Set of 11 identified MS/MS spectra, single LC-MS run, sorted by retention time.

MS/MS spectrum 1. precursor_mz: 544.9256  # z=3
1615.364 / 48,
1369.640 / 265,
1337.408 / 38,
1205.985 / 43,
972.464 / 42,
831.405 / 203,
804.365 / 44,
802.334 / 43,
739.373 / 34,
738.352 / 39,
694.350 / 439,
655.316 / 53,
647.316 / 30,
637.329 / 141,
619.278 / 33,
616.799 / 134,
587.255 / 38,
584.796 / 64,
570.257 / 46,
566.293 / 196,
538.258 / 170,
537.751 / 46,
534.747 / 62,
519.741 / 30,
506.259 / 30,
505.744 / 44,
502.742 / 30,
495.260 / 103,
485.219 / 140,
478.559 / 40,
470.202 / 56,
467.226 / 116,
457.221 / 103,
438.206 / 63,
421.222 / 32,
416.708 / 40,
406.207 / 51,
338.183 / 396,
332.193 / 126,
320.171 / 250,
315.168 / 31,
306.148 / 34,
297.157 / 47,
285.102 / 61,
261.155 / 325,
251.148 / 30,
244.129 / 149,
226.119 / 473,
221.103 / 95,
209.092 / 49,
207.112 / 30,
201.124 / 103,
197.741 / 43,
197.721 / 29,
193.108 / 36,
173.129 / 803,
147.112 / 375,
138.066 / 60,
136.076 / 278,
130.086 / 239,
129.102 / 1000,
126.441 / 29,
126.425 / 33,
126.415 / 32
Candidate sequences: {"SLHM(ox)LGM(ox)HGAAYANK": "99%"}
Modified residues: oxidation on M4 and oxidation on M7 | Intensity explained: 67% | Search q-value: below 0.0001 | Protein: Acetolactate synthase (SMACR_01814, A0A8S9A3I5) | Organism: Sordaria macrospora
Assignments:
129.102  y1-H2O
130.086  y1-NH3
136.076  imm(Y)
147.112  y1
173.129  a2
201.124  b2
244.129  y2-NH3
251.148  internal LH
261.155  y2
285.102  internal HM(ox)
315.168  y3-NH3
320.171  b3-H2O
332.193  y3
338.183  b3
421.222  b4-CH4SO
457.221  a4
485.219  b4
495.260  y4
566.293  y5
637.329  y6
655.316  b6
694.350  y7
831.405  y8

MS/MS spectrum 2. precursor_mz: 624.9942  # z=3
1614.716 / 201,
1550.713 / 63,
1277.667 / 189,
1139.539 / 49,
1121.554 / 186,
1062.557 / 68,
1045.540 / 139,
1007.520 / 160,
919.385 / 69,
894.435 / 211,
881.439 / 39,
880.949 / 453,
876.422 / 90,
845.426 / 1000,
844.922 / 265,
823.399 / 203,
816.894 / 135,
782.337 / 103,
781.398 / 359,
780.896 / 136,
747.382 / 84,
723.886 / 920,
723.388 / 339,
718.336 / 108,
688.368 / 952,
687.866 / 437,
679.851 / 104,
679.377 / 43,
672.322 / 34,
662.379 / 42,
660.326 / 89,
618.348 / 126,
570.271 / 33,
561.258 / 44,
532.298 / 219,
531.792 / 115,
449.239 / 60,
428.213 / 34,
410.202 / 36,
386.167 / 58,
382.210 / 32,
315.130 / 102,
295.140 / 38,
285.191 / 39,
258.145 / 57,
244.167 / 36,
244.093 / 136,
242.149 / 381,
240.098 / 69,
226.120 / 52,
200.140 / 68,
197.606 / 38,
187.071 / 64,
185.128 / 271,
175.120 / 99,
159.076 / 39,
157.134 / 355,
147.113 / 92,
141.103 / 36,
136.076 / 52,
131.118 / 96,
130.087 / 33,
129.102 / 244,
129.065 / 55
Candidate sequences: {"LAGADAPSQPTGQPGPRPR": "90%"}
Modified residues: none | Intensity explained: 28% | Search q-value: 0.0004 | Protein: Vacuolar protein sorting-associated protein (SMACR_09548, A0A8S8ZY54) | Organism: Sordaria macrospora
Assignments:
157.134  a2
175.120  y1
185.128  b2
242.149  b3
244.093  internal GAD
315.130  internal AGAD
410.202  b5-H2O
428.213  b5
531.792  y10++
687.866  y13++
723.388  y14++
780.896  y15++
844.922  y17++
1277.667  y12
Probably co-isolated: KNIAYAGLEDR/2 at m/z 625.33, with y6 660.326, y8 894.435, y9 1007.520, y10 1121.554

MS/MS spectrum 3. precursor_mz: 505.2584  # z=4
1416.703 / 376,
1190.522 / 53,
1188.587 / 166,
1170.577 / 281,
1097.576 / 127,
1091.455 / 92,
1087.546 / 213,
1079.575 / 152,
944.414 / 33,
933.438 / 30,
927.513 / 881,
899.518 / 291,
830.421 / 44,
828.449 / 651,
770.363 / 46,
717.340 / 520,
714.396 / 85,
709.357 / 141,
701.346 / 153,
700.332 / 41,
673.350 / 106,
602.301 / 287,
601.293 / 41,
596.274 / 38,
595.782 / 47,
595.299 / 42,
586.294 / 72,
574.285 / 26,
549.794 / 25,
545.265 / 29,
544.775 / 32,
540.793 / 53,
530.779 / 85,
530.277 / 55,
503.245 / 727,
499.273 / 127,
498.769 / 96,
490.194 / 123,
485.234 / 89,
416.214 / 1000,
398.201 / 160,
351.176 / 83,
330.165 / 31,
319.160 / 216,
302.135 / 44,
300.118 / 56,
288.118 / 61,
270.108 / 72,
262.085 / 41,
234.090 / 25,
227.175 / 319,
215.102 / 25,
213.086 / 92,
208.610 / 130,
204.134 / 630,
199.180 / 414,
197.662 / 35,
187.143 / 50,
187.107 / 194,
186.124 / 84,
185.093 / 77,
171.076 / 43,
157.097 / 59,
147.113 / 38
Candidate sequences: {"LLVGHGHNVC(cam)TLDVSPDGK": "99%"}
Modified residues: carbamidomethylation on C10 | Intensity explained: 79% | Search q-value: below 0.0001 | Protein: Uncharacterized protein (SMACR_01567, A0A8S9A1I9) | Organism: Sordaria macrospora
Assignments:
147.113  y1
157.097  internal VG
185.093  internal SP
186.124  y2-H2O
187.107  y2-NH3
199.180  a2
204.134  y2
208.610  y4++
213.086  internal PD
215.102  internal DV
227.175  b2
234.090  internal C(cam)T-CO
262.085  internal C(cam)T
270.108  internal PDG
300.118  internal SPD
302.135  y3-NH3
319.160  y3
330.165  internal TLD
351.176  internal HNV
398.201  y4-H2O
416.214  y4
485.234  y5-H2O
490.194  internal C(cam)TLD
503.245  y5
595.782  y11++
714.396  b7
717.340  y7
828.449  b8
830.421  y8
899.518  a9
927.513  b9
1087.546  b10
1170.577  b11-H2O
1188.587  b11
1416.703  b13

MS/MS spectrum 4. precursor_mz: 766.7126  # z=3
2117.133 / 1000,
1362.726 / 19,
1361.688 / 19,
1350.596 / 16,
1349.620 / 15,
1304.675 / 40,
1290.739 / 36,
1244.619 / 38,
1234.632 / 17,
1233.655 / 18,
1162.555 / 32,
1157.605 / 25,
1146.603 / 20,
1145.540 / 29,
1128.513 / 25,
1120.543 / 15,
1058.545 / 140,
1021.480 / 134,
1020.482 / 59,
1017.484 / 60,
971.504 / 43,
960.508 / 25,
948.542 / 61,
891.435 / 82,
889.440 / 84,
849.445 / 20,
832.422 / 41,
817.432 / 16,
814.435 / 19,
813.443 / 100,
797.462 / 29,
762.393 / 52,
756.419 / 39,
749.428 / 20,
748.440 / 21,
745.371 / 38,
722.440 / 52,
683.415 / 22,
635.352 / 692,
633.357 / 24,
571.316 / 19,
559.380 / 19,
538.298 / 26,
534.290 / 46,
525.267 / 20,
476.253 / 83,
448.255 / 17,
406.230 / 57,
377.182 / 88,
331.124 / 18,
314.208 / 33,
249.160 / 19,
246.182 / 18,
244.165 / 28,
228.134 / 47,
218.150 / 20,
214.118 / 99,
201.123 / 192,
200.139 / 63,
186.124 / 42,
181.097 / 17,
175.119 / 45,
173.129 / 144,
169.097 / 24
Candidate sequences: {"QPPAVVEGATGGDVEEEVQSTAK": "90%"}
Modified residues: none | Intensity explained: 20% | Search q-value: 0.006 | Protein: Nascent polypeptide-associated complex subunit alpha-like UBA domain-containing protein (SMACR_04835, A0A8S8ZVA1) | Organism: Sordaria macrospora
Assignments:
200.139  y2-H2O
201.123  y2-NH3
218.150  y2
377.182  b4-NH3
406.230  y4
476.253  b5-NH3
534.290  y5
633.357  y6
745.371  y7-NH3
762.393  y7
832.422  b9-NH3
849.445  b9
891.435  y8
1020.482  y9

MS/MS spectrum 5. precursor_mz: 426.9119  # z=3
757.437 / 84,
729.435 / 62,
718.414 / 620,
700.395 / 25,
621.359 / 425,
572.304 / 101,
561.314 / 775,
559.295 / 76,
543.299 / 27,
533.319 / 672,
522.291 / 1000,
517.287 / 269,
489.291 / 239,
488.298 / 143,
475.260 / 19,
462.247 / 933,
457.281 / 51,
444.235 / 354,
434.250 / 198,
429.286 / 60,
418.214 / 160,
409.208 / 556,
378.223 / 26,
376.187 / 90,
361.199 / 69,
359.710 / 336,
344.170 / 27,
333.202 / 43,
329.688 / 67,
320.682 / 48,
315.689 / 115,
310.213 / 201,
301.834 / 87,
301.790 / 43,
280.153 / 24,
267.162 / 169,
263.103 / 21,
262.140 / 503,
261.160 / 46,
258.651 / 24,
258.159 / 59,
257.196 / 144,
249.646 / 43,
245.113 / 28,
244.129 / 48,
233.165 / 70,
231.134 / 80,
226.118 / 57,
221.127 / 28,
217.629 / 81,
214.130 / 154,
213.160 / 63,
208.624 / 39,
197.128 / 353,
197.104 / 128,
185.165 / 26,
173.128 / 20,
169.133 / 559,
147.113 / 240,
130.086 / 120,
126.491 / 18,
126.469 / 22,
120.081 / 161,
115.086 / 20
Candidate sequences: {"GRFTVPVLFDK": "99%"}
Modified residues: none | Intensity explained: 82% | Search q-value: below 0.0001 | Protein: Glutathione S-transferase omega-like 2 (SMACR_01776, A0A8S9A670) | Organism: Sordaria macrospora
Assignments:
120.081  imm(F)
130.086  y1-NH3
147.113  y1
169.133  internal VP-CO
185.165  internal VL-CO
197.104  b2-NH3
197.128  internal VP
213.160  internal VL
214.130  b2
233.165  internal LF-CO
244.129  y2-H2O
245.113  y2-NH3
261.160  internal LF
262.140  y2
263.103  internal FD
310.213  internal PVL
320.682  b6-H2O++
329.688  b6++
333.202  a3
344.170  b3-NH3
359.710  y6++
361.199  b3
376.187  internal LFD
409.208  y3
434.250  a4
444.235  b4-H2O
457.281  internal PVLF
462.247  b4
522.291  y4
533.319  a5
543.299  b5-H2O
561.314  b5
572.304  internal PVLFD
621.359  y5
718.414  y6
729.435  a7
757.437  b7

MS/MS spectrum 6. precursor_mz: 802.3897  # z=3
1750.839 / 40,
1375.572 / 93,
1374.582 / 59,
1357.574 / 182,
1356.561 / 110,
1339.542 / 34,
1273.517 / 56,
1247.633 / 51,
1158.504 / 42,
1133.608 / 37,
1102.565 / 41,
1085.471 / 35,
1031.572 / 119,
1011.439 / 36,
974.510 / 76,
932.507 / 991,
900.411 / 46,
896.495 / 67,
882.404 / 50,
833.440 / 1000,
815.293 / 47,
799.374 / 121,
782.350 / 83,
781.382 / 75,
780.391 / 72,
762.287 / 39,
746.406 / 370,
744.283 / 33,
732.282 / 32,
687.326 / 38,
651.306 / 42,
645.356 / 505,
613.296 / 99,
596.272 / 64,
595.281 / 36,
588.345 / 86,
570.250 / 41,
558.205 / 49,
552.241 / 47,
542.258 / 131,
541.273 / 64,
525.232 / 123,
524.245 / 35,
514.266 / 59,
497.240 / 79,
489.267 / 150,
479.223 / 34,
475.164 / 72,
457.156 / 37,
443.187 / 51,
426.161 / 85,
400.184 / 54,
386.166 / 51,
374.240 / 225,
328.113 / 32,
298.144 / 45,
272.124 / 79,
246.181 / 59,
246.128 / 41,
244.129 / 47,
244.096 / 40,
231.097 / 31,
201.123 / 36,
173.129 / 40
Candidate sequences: {"DGVNGVAWTEEDTVVSTGVDGAVK": "99%"}
Modified residues: none | Intensity explained: 77% | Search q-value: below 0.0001 | Protein: Anaphase-promoting complex subunit 4-like WD40 domain-containing protein (SMACR_06119, A0A8S8ZWC2) | Organism: Sordaria macrospora
Assignments:
173.129  internal TV-CO
201.123  internal TV
231.097  internal TE
244.129  a3
246.181  y2
272.124  b3
374.240  y4
386.166  b4
426.161  b5-NH3
443.187  b5
475.164  internal TEED
489.267  y5
524.245  b6-H2O
525.232  b6-NH3
542.258  b6
595.281  b7-H2O
596.272  b7-NH3
613.296  b7
645.356  y7
746.406  y8
782.350  b8-NH3
799.374  b8
833.440  y9
882.404  b9-H2O
900.411  b9
932.507  y10
1031.572  y11
1158.504  b11
1247.633  y13
1273.517  b12
1356.561  b13-H2O
1357.574  b13-H2O M+1
1374.582  b13

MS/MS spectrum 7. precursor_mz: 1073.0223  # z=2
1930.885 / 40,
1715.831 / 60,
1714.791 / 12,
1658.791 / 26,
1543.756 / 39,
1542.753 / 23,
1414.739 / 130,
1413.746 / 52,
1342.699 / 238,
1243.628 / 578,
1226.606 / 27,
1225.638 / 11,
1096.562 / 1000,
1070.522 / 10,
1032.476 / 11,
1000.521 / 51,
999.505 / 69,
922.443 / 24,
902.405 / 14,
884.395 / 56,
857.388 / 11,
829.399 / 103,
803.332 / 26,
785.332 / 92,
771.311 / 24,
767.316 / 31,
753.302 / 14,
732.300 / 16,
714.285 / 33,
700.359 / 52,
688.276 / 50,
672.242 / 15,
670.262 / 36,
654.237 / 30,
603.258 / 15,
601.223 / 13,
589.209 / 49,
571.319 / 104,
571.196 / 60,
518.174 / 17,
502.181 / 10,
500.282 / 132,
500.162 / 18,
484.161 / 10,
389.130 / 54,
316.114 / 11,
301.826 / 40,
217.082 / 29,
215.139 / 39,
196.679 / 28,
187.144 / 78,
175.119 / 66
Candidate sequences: {"TISEGDEAVFPGIEEAPLDR": "99%"}
Modified residues: none | Intensity explained: 80% | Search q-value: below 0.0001 | Protein: Orotidine 5'-phosphate decarboxylase (SMACR_07225, A0A8S8ZL45) | Organism: Sordaria macrospora
Assignments:
175.119  y1
187.144  a2
215.139  b2
217.082  internal SE
316.114  internal DEA
389.130  internal SEGD
500.282  y4
571.319  y5
603.258  b6
700.359  y6
714.285  b7-H2O
732.300  b7
785.332  b8-H2O
803.332  b8
829.399  y7
884.395  b9-H2O
902.405  b9
922.443  y17++
999.505  y9
1096.562  y10
1225.638  y11-H2O
1226.606  y11-NH3
1243.628  y11
1342.699  y12
1413.746  y13
1542.753  y14
1543.756  y14 M+1
1930.885  y18

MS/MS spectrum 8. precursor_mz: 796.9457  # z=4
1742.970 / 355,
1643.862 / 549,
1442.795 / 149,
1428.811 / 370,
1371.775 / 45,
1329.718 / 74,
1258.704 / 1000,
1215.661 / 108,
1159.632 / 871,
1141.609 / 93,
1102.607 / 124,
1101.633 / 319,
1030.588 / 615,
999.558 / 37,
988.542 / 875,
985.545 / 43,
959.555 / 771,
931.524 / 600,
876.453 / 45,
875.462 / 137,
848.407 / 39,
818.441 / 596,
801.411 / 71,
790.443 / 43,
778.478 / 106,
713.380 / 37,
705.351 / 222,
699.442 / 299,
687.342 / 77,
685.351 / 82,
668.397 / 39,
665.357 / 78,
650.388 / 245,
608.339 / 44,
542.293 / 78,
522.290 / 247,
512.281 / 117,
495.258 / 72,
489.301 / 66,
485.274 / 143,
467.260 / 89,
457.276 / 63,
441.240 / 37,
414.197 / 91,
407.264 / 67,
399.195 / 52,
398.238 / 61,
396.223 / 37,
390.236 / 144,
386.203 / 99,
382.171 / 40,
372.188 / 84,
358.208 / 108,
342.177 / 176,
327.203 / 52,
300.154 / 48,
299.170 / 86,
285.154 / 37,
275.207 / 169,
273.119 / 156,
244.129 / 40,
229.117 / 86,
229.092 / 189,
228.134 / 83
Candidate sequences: {"LGQDKYLLGLNNLVSQGIVEAYPPLVDKK": "99%"}
Modified residues: none | Intensity explained: 85% | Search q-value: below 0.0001 | Protein: Methionine aminopeptidase 2 (SMACR_05580, A0A8S8ZGL3) | Organism: Sordaria macrospora
Assignments:
228.134  internal LN
229.092  internal NN
229.117  internal VE
244.129  internal DK
273.119  internal SQG
275.207  y2
285.154  internal GLN
299.170  b3
300.154  internal VEA
327.203  internal NLV
342.177  internal LNN
372.188  internal QDK
386.203  a4
390.236  y3
398.238  internal LGLN
399.195  internal GLNN
407.264  internal PPLV
414.197  b4
489.301  y4
522.290  internal PPLVD
542.293  b5
608.339  b11++
650.388  internal PPLVDK
665.357  b12++
687.342  b6-H2O
699.442  y6
705.351  b6
713.380  b13-NH3++
778.478  y7-H2O
790.443  a7
801.411  b7-NH3
818.441  b7
931.524  b8
959.555  y8
985.545  y18++
988.542  b9
1030.588  y9
1101.633  b10
1141.609  y10-H2O
1159.632  y10
1215.661  b11
1258.704  y11
1329.718  b12
1371.775  y12
1428.811  y13
1442.795  b13
1742.970  y16

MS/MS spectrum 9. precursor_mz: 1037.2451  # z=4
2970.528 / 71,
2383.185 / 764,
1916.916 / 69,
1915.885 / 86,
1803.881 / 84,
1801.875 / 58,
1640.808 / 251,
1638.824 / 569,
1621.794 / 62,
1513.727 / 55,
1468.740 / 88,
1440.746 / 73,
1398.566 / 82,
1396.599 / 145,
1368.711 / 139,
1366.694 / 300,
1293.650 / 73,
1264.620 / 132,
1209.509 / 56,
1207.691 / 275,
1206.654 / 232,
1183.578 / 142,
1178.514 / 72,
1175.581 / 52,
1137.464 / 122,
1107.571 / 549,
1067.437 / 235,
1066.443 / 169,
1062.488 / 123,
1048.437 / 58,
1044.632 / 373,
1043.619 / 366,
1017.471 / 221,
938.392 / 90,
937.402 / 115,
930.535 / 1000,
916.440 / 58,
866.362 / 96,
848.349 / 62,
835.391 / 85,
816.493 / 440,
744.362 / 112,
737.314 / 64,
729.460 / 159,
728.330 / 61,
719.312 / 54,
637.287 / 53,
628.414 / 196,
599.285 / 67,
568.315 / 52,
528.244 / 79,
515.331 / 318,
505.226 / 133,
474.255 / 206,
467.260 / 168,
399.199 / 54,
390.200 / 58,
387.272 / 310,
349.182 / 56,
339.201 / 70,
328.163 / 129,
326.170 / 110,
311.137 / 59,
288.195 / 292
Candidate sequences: {"FIEDMTEAEAAQQAGATPAGLQNYGNTC(cam)YLNSTLQVLR": "90%"}
Modified residues: carbamidomethylation on C28 | Intensity explained: 54% | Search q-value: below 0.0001 | Protein: Ubiquitin carboxyl-terminal hydrolase (SMACR_06800, A0A8S8ZPZ3) | Organism: Sordaria macrospora
Assignments:
328.163  internal AQQ
339.201  internal PAGL
387.272  y3
390.200  b3
399.199  internal AAQQ
467.260  internal PAGLQ
505.226  b4
515.331  y4
628.414  y5
719.312  b6-H2O
729.460  y6
737.314  b6
816.493  y7
848.349  b7-H2O
866.362  b7
930.535  y8
937.402  b8
1043.619  y9
1048.437  b9-H2O
1066.443  b9
1107.571  y19++
1137.464  b10
1366.694  y11
1621.794  y14-NH3
1638.824  y14
1640.808  y31++
1801.875  y15

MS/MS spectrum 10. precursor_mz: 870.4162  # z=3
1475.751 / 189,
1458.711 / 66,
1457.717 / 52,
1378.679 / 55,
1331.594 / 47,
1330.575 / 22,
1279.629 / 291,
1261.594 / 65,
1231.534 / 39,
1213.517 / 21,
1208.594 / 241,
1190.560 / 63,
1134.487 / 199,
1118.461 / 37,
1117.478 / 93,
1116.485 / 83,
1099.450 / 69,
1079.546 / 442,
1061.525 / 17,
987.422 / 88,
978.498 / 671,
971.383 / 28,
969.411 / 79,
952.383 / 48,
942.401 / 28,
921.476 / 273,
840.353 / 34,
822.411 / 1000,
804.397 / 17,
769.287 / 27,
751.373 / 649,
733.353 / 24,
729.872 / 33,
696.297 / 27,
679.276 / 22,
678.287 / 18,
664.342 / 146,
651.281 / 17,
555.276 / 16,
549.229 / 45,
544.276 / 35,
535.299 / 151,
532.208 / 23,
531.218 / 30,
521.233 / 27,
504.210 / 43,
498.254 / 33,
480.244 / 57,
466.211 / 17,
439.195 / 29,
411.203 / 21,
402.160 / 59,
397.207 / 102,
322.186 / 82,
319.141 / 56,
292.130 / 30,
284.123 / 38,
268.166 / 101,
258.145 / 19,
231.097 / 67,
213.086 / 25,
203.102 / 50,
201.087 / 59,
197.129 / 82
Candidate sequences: {"TENGFFSGFFPVAETGVASENVFR": "99%"}
Modified residues: none | Intensity explained: 89% | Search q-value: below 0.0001 | Protein: Phytocyanin domain-containing protein (SMACR_01105, A0A8S8ZU43) | Organism: Sordaria macrospora
Assignments:
197.129  internal PV
201.087  internal AE
203.102  a2
213.086  b2-H2O
231.097  b2
258.145  internal TGV
268.166  internal PVA
292.130  internal FSG
319.141  internal NGF
322.186  y2
397.207  internal PVAE
402.160  b4
439.195  internal GFFS
466.211  internal NGFF
498.254  internal PVAET
521.233  a5
531.218  b5-H2O
532.208  b5-NH3
535.299  y4
549.229  b5
555.276  internal PVAETG
664.342  y5
678.287  b6-H2O
679.276  b6-NH3
696.297  b6
729.872  y14-NH3++
733.353  y6-H2O
751.373  y6
804.397  y7-H2O
822.411  y7
840.353  b8
921.476  y8
969.411  b9-H2O
978.498  y9
987.422  b9
1061.525  y10-H2O
1079.546  y10
1116.485  b10-H2O
1134.487  b10
1208.594  y11
1213.517  b11-H2O
1231.534  b11
1279.629  y12
1378.679  y13
1457.717  y14-H2O
1458.711  y14-NH3
1475.751  y14

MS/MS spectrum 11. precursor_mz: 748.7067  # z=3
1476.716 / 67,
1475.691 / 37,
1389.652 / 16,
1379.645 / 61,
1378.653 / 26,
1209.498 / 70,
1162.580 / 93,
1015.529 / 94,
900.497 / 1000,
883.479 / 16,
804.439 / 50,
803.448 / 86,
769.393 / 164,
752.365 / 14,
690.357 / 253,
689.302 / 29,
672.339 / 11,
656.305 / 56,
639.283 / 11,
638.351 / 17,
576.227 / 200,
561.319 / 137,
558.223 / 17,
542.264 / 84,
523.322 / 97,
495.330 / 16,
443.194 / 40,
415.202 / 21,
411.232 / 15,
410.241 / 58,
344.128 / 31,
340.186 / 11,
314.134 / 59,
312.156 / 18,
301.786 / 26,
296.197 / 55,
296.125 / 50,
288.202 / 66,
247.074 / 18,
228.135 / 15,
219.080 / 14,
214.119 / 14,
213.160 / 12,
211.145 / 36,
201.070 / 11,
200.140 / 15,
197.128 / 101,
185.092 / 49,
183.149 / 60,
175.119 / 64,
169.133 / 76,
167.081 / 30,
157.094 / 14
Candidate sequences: {"MDPVVNLPSEFDPLEC(cam)ILR": "99%"}
Modified residues: carbamidomethylation on C16 | Intensity explained: 89% | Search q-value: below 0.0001 | Protein: Indoleamine 2,3-dioxygenase (SMACR_08377, A0A8S8ZL20) | Organism: Sordaria macrospora
Assignments:
167.081  internal PS-H2O
169.133  internal PV-CO
175.119  y1
183.149  internal LP-CO
185.092  internal PS
197.128  internal PV
200.140  internal NL-CO
211.145  internal LP
214.119  internal VN
219.080  a2
228.135  internal NL
247.074  b2
288.202  y2
296.125  internal PSE-H2O
296.197  internal PVV
312.156  internal DPV
314.134  internal PSE
340.186  internal PLE
344.128  b3
410.241  internal PVVN
415.202  a4
443.194  b4
523.322  internal PVVNL
542.264  b5
561.319  y4
576.227  internal PSEFD
639.283  b6-NH3
656.305  b6
672.339  y5-H2O
690.357  y5
752.365  b7-NH3
769.393  b7
803.448  y6
883.479  y7-NH3
900.497  y7
1015.529  y8
1162.580  y9
1378.653  y11
1475.691  y12

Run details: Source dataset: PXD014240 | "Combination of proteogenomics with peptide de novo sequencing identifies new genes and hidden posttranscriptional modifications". Source organism: Sordaria macrospora. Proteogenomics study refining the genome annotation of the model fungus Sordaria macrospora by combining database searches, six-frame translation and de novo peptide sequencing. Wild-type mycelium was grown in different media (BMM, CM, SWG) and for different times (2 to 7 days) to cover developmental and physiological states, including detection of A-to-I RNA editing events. Sample conditions: strain: R19027 (wild type); genotype: wild type; genome: PRJNA391581; material: mycelium; time: 7 days; medium: BMM liquid medium; method: trypsin digestion, pH 8. Protease used: trypsin.